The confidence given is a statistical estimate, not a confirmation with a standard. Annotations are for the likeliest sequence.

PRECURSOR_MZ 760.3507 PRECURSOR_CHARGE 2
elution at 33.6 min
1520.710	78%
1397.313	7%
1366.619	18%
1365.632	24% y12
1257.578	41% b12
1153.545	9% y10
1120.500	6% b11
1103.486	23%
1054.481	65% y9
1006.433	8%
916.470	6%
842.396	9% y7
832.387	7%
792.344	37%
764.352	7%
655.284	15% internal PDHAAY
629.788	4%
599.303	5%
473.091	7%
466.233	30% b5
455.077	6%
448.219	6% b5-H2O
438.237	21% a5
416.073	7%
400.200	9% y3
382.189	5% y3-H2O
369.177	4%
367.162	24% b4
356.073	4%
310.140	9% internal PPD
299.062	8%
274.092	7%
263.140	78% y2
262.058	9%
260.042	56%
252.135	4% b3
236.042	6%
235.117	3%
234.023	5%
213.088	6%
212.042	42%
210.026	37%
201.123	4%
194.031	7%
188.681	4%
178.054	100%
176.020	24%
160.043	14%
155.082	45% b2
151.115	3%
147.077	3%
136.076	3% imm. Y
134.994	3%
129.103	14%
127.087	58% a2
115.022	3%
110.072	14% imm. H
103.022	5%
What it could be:
1. GPPDVPDHAAYHPF 99%
Modified residues: none; Molecular formula: C71H94N18O20; Calculated monoisotopic mass: 1518.6892 Da; Mass error: -1.5 ppm; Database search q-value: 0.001; Taxon: Homo sapiens; Measured neutral mass: 1518.687 Da

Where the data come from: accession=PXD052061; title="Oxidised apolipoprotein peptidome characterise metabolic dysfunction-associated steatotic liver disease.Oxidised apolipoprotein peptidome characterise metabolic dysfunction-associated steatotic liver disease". Organism of origin: Homo sapiens. Recorded for this sample: material: serum. These are peptides measured without any protease digest. Instrument | Q Exactive.